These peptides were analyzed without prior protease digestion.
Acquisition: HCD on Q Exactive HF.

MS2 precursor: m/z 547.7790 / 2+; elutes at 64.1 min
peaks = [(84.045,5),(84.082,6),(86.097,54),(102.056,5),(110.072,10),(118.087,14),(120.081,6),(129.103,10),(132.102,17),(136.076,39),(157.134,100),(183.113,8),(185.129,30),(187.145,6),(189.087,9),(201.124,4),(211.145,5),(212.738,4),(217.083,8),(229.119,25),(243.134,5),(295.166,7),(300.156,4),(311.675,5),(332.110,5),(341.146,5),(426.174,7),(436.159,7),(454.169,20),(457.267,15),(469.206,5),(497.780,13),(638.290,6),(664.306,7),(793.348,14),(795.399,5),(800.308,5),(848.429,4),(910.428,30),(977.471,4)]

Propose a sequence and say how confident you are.
ALDNSHPIEV
Assignment confidence: confident

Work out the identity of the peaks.
Imm-E-H2O: 84.045
Imm-L/I: 86.097
Imm-E: 102.056
Imm-H: 110.072
y(1): 118.087
a(2): 157.134
b(2): 185.129
int(PI): 211.145
y(2)-H2O: 229.119
int(IE): 243.134
b(3): 300.156
int(DNSH): 454.169
y(4): 457.267
b(6): 638.290
y(7): 795.399
b(8): 848.429
y(8): 910.428
b(9): 977.471

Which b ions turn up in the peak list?
b2, b3, b6, b8 and b9.

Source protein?
Puromycin-sensitive aminopeptidase-like protein (NPEPPSL1, A6NEC2), residues 412 to 421; number of other genes with the same peptide: 1.

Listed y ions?
y1, y4, y7 and y8.

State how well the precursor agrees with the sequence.
Compared with the calculated m/z (547.7775), the error amounts to +2.8 ppm.